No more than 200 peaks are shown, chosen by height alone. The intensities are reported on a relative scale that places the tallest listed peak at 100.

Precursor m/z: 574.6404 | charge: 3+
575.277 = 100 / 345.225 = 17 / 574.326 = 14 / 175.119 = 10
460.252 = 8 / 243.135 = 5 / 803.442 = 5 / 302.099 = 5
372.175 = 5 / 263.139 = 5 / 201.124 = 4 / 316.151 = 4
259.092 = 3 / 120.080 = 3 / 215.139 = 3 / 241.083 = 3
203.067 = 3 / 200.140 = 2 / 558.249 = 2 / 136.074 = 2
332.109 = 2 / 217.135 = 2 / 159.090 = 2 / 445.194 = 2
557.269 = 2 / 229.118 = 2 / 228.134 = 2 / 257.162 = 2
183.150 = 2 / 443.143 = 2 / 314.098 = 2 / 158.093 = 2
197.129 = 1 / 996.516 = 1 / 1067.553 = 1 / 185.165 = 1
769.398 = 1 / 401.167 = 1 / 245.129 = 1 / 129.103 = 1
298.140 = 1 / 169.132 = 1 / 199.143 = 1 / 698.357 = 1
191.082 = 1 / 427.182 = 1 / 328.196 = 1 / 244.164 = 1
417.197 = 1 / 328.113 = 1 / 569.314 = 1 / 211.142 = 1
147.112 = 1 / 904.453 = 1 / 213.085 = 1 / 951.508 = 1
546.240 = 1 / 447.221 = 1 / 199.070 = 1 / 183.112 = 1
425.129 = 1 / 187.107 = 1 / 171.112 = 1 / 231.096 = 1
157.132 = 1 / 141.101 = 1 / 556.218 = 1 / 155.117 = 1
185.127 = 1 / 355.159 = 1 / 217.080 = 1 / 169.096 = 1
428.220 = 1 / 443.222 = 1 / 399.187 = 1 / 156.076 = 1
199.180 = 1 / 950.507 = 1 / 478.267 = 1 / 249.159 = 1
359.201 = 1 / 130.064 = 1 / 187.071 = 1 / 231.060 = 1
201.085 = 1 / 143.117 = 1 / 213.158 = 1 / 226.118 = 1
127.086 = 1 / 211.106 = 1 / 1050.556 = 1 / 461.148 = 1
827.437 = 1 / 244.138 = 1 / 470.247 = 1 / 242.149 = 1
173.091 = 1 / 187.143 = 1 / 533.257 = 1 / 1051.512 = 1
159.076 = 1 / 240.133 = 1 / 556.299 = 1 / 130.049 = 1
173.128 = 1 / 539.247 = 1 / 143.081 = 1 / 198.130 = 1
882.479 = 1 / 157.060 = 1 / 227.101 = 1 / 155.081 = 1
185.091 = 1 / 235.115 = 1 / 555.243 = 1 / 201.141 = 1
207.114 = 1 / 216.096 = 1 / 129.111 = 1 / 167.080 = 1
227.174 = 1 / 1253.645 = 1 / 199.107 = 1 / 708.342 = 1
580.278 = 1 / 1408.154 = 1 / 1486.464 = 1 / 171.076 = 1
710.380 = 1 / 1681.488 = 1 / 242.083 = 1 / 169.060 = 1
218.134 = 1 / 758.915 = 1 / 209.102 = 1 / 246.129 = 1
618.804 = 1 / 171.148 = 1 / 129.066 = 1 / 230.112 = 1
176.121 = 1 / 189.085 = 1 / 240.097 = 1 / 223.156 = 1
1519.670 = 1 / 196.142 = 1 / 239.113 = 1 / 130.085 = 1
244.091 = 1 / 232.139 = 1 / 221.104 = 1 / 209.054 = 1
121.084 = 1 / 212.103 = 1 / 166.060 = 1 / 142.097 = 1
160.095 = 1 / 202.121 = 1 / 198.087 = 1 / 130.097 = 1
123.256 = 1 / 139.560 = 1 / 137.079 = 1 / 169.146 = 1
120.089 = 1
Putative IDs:
#1 NLAAVWANLAEVGHTR | firm, 99%
Mods: none | Calculated mass: 1720.9009 Da | Matched intensity: 9% | Backbone bonds with an ion: 11 of 15 | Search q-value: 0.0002 | Source protein: ATP-binding protein (SRIMR7_37945, A0ABY3ZCD8) | Protein positions: 71-86 | Precursor neutral mass: 1720.899 Da | Residues the ladder does not order: N1-L2, A3-V5, H14-T15
Peak annotations:
y1	175.119
a2	200.140
imm W	159.090
b2	228.134
y1-NH3	158.093
y9	996.516
y10	1067.553
y7	769.398
y6	698.357
y5	569.314
b2-NH3	211.106
y4	470.247
y8	882.479
a2 13C	201.141
y3^2	207.114
y11	1253.645
y11-NH3^2	618.804
y1 13C	176.121
imm W 13C	160.095

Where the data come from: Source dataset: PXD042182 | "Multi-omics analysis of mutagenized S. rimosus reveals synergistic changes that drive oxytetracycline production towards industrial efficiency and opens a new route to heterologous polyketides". Derived from Streptomyces rimosus subsp. rimosus. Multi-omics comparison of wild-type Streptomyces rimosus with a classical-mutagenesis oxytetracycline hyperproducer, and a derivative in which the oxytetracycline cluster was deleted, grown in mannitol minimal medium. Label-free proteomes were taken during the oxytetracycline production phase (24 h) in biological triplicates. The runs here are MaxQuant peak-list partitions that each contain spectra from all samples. The sample: material: cells. The proteins had been digested by trypsin. The instrument was Q Exactive HF. These are deconvoluted peaks, so an ion of higher charge, the precursor included, can appear at its 1+ m/z.